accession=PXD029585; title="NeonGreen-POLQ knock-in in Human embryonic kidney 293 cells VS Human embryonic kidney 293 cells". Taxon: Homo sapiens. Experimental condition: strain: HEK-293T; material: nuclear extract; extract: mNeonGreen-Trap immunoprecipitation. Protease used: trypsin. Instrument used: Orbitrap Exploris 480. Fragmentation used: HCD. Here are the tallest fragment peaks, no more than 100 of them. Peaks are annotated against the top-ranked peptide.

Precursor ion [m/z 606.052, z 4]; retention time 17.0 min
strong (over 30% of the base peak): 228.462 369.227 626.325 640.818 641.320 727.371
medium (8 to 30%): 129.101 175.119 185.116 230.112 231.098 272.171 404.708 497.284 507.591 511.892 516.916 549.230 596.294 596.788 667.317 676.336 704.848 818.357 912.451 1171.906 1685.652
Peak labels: y1 +R 175.119; y2 +P 272.171; y3 +P 369.227; y3(2+) 185.116; y4 +Q 497.284; y5 +E 626.325; y6 +T 727.371; y9 +GGA 912.451; b7(2+) 404.708; b13(2+) 640.818; b14(2+) +A 676.336; b15(2+) +G 704.848; b12-18(2+) 596.294; b12-17(2+) 596.788; int(AGT) 230.112; int(TE) 231.098; b13(2+)+i 641.320
Suggested sequence: HRGEKEAAGTTAAAGTGGATEQPPR
Posterior probability: 90%
Modified residues: none | Explained intensity: 66% | From protein: U4/U6.U5 tri-snRNP-associated protein 1 (SART1, O43290) | Taxon: Homo sapiens